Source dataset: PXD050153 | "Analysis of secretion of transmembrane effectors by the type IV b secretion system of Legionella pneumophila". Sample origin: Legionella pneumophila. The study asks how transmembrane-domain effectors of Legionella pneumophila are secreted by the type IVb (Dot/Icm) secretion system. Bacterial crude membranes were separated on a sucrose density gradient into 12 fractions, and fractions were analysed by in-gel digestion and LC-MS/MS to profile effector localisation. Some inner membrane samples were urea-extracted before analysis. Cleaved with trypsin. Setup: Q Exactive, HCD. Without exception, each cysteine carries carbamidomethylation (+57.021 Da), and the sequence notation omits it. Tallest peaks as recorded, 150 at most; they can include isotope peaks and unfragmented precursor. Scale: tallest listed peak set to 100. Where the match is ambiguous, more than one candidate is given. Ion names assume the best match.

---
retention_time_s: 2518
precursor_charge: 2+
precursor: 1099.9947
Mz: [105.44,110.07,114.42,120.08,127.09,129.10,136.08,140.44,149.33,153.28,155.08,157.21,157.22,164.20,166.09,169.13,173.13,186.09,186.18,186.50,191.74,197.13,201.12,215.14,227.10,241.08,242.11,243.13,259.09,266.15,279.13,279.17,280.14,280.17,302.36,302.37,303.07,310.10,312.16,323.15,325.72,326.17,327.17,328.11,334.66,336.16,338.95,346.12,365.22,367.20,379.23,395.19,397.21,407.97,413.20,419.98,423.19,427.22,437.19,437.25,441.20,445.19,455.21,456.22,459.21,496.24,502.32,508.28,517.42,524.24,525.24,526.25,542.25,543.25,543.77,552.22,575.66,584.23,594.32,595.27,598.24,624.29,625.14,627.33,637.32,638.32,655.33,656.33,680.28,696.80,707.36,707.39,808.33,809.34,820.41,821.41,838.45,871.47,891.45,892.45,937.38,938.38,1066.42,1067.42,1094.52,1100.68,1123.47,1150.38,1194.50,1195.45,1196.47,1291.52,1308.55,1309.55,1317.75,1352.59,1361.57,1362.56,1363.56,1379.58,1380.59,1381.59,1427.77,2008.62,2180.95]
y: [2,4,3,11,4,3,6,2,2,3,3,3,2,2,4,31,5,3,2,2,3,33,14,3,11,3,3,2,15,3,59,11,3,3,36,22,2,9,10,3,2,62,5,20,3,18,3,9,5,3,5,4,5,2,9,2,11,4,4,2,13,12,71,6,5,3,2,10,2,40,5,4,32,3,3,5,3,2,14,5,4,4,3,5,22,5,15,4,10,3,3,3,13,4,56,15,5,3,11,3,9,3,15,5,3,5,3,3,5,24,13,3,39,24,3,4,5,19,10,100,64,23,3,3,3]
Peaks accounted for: 110.07 = Imm-H; 120.08 = Imm-F; 166.09 = y1; 186.09 = b2; 279.17 = y2; 323.15 = b3; 326.17 = internal PVE; 327.17 = internal PVE iso1; 328.11 = internal EES-H2O; 346.12 = internal EES; 397.21 = internal APVE; 437.19 = b4; 445.19 = internal VEES; 455.21 = internal PVEE; 456.22 = internal PVEE iso1; 459.21 = internal EESL; 542.25 = internal PVEES; 543.25 = internal PVEES iso1; 552.22 = b5; 598.24 = b10++; 624.29 = y5; 655.33 = internal PVEESL; 656.33 = internal PVEESL iso1; 680.28 = b6; 808.33 = b7; 809.34 = b7 iso1; 820.41 = y7; 821.41 = y7 iso1; 891.45 = y8; 892.45 = y8 iso1; 937.38 = b8; 938.38 = b8 iso1; 1066.42 = b9; 1067.42 = b9 iso1; 1195.45 = b10; 1196.47 = b10 iso1; 1291.52 = b11-NH3; 1308.55 = b11; 1309.55 = b11 iso1; 1361.57 = b12-H2O; 1362.56 = b12-NH3; 1363.56 = b12-NH3 iso1; 1379.58 = b12; 1380.59 = b12 iso1; 1381.59 = b12 iso2
Likeliest peptide: NAHNDQQEEELAPVEESLF, 99%
Chemical formula: C93H139N25O37; Calculated mass: 2197.9764 Da; Precursor error: -0.7 ppm; Bond coverage: 14 of 18; Neutral mass: 2197.975 Da; Stretches of unproven order: N1-A2, P13-V14, E15-S17